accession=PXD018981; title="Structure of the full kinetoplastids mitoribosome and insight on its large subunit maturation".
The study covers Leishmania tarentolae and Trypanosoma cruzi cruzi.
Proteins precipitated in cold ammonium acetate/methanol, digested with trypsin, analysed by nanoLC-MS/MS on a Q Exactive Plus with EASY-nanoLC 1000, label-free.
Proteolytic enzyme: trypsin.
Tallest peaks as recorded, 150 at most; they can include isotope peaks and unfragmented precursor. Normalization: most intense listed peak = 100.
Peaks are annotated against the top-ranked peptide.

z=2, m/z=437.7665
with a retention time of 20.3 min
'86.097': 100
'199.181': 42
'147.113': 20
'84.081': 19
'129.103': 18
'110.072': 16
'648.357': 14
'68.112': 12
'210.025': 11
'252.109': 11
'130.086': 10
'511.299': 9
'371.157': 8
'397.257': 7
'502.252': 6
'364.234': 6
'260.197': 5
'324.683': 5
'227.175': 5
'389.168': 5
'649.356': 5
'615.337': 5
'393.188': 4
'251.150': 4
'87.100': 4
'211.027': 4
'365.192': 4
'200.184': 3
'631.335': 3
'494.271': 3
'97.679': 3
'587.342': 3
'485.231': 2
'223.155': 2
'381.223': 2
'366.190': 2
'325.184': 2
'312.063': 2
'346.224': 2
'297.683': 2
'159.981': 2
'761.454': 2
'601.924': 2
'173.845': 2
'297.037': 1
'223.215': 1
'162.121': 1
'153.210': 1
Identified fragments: y1 +K (147.113), y2 +L (260.197), y3 +H (397.257), y4 +N (511.299), y5 +H (648.357), y5^2+ (324.683), y6^2+ +I (381.223), b2 +LI (227.175), b3 +H (364.234), b5 +NH (615.337), y1-H2O (129.103), y1-NH3 (130.086), y4-NH3 (494.271), y5-NH3 (631.335), b3-H2O (346.224), a2 (199.181), a5 (587.342), int. IH-CO (223.155), int. IH (251.150), int. HN (252.109), int. IHN (365.192), int. HNH (389.168), int. IHNH (502.252), imm. K-NH3 (84.081), imm. L/I (86.097), imm. H (110.072), imm. L/I isotope (87.100), a2 isotope (200.184), y5^2+ isotope (325.184), y5 isotope (649.356)
Peptide: LIHNHLK
Reliability: secure
Calculated mass: 873.5185 Da
Explained intensity: 85%
Cleavages seen: 6 of 6
Protein match: Uncharacterized protein (LtaPh_0302100, A0A640K950)
Residues: 319-325
Organism: Leishmania tarentolae
Order not fixed by the main ion series: none